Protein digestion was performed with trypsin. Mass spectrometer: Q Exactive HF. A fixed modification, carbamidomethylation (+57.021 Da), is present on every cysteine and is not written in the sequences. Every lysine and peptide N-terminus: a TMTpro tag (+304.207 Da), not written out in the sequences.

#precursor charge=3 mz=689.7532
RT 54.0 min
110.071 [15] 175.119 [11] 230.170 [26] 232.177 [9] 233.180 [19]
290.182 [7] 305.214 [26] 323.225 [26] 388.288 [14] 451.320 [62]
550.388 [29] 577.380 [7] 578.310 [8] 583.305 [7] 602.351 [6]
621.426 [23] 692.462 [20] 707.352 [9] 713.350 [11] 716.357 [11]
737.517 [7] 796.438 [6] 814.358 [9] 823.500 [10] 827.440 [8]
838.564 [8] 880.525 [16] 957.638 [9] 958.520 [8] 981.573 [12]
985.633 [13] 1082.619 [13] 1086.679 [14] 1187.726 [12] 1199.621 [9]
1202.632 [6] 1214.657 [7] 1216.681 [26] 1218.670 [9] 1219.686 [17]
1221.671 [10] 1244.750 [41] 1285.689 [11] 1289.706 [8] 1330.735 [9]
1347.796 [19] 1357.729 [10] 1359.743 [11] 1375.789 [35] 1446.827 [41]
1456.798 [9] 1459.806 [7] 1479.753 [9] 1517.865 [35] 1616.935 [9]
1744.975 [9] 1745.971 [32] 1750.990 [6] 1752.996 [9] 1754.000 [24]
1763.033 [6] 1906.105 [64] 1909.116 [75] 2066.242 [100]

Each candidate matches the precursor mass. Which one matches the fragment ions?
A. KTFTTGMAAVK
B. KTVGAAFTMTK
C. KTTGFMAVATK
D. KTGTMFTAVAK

Option A: KTFTTGMAAVK.

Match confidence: 99%
Annotated peaks: y1 at 451.320, y2 at 550.388, y3 at 621.426, y4 at 692.462, y5 at 823.500, y6 at 880.525, y7 at 981.573, y8 at 1082.619, y10 at 1330.735, b1 at 737.517, b2 at 838.564, b3 at 985.633, b4 at 1086.679, b5 at 1187.726, b6 at 1244.750, b7 at 1375.789, b8 at 1446.827, b9 at 1517.865, b10 at 1616.935, a3 at 957.638, a7 at 1347.796, cleaved tag at 305.214